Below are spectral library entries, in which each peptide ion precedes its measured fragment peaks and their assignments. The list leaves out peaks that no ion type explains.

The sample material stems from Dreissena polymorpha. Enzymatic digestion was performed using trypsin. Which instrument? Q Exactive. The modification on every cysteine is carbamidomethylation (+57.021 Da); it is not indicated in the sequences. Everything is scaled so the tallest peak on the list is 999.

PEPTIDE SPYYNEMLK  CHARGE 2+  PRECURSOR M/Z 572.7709
84.0448=154 = imm E-H2O
84.0813=485 = imm K-NH3
86.0969=999 = imm L/I
104.0530=110 = imm M
129.1023=642 = y_1-H2O
130.0863=288 = y_1-NH3
136.0757=882 = imm Y
147.1129=489 = y_1
157.0972=674 = a_2
185.0921=321 = b_2
244.0929=90 = internal-NE
260.1968=305 = y_2
375.1327=112 = internal-NEM
391.2370=114 = y_3
407.1559=139 = internal-YNE
529.2529=195 = y_8++
634.3237=165 = y_5
797.3846=455 = y_6
960.4496=460 = y_7
Est. probability: 99%

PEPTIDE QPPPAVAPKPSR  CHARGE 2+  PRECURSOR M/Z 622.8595
101.0712=96 = a_1
112.0871=60 = imm R-NH3
169.0967=65 = internal-PA
175.1185=275 = y_1
198.1232=72 = a_2
208.1080=526 = b_2-H2O
209.0919=406 = b_2-NH3
266.1490=180 = internal-PPA
461.7750=290 = y_9++
474.2386=79 = b_5-NH3
510.3025=931 = y_10++
573.2967=56 = b_6-NH3
584.3525=519 = y_5
613.8501=202 = p-H2O++
614.3389=92 = p-NH3++
655.3845=418 = y_6
754.4493=84 = y_7
825.4901=102 = y_8
922.5509=534 = y_9
1019.5964=999 = y_10
Est. probability: 99%

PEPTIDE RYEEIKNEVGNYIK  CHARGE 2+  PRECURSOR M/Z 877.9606
129.1022=515 = y_1-H2O
130.0859=190 = y_1-NH3
136.0755=999 = imm Y
147.1125=377 = y_1
244.0914=154 = internal-NE
260.1956=336 = y_2
335.1347=252 = internal-GNY
423.2586=233 = y_3
449.2126=180 = b_3
578.2564=634 = b_4
594.3266=411 = y_5
663.3447=167 = a_5
666.8287=214 = b_11++
691.3414=900 = b_5
693.3925=218 = y_6
739.8475=297 = b_12-NH3++
748.3646=395 = b_12++
790.9079=192 = y_13-H2O++
804.4094=169 = y_7-H2O
804.8966=147 = b_13++
819.4319=487 = b_6
868.9517=194 = p-H2O++
869.4424=857 = p-NH3++
933.4707=269 = b_7
936.4880=155 = y_8
1062.5161=650 = b_8
1133.5901=188 = a_9
1161.5922=321 = b_9
1218.6067=186 = b_10
1332.6440=366 = b_11
1495.7042=205 = b_12
Est. probability: 99%

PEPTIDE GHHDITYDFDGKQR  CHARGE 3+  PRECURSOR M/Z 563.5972
120.0809=572 = imm F
136.0757=865 = imm Y
167.0925=297 = a_2
175.1190=581 = y_1
195.0881=569 = b_2
244.6502=218 = y_4++
253.0931=436 = internal-HD
303.1774=191 = y_2
314.1352=288 = b_3-H2O
375.6984=155 = y_6++
447.1712=297 = b_4
488.2940=999 = y_4
560.2599=161 = b_5
603.3210=553 = y_5
643.2944=187 = b_6-H2O
661.3022=133 = b_6
750.3901=489 = y_6
865.4174=480 = y_7
939.4054=146 = b_8
1028.4788=197 = y_8
1129.5179=174 = y_9
1242.6077=140 = y_10
Est. probability: 99%